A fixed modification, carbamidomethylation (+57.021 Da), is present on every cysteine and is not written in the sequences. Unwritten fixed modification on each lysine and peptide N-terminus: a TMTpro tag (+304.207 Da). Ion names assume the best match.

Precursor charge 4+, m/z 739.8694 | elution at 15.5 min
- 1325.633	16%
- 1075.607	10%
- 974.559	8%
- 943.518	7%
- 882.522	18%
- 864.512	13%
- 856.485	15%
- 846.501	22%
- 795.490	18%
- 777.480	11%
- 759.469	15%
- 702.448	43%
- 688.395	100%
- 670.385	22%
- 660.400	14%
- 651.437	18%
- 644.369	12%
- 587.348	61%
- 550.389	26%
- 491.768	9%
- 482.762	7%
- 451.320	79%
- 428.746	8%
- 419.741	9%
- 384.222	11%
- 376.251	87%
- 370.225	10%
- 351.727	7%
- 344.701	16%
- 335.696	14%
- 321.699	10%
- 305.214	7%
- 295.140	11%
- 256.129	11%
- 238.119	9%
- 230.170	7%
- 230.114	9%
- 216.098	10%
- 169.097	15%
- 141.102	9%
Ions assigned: no ion series assigned
ID: unassigned
Neutral mass: 2955.448 Da

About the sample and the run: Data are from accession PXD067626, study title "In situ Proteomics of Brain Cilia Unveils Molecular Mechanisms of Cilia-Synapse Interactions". The sample was sourced from Mus musculus. Recorded for this sample: extract: streptavidin-enriched biotinylated proteins; fraction: fraction 5. Enzyme used for proteolysis: trypsin. Acquired with HCD fragmentation.